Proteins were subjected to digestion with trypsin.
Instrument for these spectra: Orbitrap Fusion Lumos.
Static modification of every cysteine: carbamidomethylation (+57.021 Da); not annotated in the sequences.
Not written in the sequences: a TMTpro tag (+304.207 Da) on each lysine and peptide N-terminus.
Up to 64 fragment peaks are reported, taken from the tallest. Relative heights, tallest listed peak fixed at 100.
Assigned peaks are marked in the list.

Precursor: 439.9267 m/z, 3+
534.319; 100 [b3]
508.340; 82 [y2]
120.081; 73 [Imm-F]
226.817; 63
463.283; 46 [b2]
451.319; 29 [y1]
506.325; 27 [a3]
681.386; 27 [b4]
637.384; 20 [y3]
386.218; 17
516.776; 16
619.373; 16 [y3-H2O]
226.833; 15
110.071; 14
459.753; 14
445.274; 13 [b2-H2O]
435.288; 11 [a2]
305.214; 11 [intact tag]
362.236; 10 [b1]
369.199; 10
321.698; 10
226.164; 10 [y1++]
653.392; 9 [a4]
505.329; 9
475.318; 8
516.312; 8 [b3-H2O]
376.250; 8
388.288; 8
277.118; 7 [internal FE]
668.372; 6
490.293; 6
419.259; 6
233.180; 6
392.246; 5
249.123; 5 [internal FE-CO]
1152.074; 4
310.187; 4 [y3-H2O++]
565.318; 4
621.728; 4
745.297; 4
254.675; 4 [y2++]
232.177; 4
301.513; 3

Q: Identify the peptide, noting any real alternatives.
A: GTAFEGK [near certain]

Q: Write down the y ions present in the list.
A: y1, y2 and y3.

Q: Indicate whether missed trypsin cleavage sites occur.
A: None present.

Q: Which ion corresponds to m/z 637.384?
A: m/z 637.384: y3, the last 3 residues (EGK), charge 1+.